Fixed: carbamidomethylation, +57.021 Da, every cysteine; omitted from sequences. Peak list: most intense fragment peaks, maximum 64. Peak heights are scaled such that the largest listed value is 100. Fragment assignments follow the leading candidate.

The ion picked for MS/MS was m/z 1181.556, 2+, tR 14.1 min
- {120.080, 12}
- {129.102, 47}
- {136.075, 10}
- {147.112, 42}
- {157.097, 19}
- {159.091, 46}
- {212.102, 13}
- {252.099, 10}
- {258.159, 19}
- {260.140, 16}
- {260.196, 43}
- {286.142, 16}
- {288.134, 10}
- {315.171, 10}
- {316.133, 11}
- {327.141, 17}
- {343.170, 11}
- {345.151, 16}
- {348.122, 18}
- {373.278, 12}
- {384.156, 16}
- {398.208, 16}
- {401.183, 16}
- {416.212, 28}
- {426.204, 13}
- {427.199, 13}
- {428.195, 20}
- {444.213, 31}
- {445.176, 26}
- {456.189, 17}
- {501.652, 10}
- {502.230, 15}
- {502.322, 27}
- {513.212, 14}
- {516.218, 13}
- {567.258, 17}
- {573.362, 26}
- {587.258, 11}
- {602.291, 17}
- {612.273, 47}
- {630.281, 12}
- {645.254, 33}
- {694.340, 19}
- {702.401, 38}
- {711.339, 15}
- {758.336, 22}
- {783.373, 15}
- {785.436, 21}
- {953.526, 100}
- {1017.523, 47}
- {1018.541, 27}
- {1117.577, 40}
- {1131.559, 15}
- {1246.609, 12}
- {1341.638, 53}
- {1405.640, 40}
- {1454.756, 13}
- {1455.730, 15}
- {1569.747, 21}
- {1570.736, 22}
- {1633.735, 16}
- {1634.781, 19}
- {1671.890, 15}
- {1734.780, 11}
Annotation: {"147.11": "y1 +K", "260.20": "y2 +L", "373.28": "y3 +I", "502.32": "y4 +E", "573.36": "y5 +A", "702.40": "y6 +E", "1017.52": "y9 +PAM(ox)", "1131.56": "y10 +N", "1405.64": "y12 +CN", "1633.74": "y14 +DI", "157.10": "b2 +GV", "286.14": "b3 +E", "444.21": "b5 +GT", "630.28": "b6 +W", "785.44": "y7-CH4SO", "953.53": "y9-CH4SO", "1341.64": "y12-CH4SO", "1569.75": "y14-CH4SO", "426.20": "b5-H2O", "612.27": "b6-H2O", "711.34": "b7-H2O", "129.10": "a2", "416.21": "a5", "602.29": "a6", "316.13": "internal PAM(ox)", "348.12": "internal AM(ox)E", "401.18": "internal WVD", "445.18": "internal PAM(ox)E", "502.23": "internal TWVD", "645.25": "internal PAM(ox)EAE", "159.09": "W immonium"}
Possible identities: {"GVEGTWVDICNNPAM(ox)EAEILK": "near certain, 99%"}
Formula: C101H160N26O35S2
Theoretical neutral mass: 2361.0981 Da
Share of listed intensity explained: 64%
Bonds covered: 14 of 20
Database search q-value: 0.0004
Precursor neutral mass: 2361.097 Da

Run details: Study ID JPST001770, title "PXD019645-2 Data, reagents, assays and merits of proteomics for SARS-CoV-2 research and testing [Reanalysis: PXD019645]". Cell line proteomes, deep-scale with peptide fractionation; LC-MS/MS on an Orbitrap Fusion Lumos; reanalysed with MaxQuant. The protease used was trypsin. Run on Orbitrap Fusion Lumos.